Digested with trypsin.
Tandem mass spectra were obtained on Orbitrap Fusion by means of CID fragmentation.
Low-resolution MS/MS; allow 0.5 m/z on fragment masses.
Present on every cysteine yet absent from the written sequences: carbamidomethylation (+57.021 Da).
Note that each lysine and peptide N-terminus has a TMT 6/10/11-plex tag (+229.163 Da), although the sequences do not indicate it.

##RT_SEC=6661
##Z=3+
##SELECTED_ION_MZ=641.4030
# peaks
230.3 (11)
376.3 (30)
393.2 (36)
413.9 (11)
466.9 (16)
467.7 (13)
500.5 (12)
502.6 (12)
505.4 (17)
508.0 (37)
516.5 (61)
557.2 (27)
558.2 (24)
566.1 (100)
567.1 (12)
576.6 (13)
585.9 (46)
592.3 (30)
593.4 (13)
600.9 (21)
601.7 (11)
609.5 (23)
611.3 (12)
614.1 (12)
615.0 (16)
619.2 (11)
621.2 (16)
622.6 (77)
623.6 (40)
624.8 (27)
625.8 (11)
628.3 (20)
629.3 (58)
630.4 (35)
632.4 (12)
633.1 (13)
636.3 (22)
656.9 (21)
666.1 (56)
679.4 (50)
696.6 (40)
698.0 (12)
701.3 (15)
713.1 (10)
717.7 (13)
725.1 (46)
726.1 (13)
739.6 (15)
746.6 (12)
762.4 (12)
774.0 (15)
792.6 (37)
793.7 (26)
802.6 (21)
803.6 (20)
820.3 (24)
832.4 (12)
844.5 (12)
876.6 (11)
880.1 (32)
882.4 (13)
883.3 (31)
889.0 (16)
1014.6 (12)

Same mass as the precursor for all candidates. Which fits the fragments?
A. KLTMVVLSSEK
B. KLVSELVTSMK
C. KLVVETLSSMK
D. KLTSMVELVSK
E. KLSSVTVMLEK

A - KLTMVVLSSEK.

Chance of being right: 99%
What each peak is:
376.3 y(1)+
505.4 y(2)+
592.3 y(3)+
679.4 y(4)+
792.6 y(5)+
466.9 b(4)++
516.5 b(5)++
566.1 b(6)++
622.6 b(7)++
666.1 b(8)++
774.0 b(10)++
593.4 y(3)+ isotope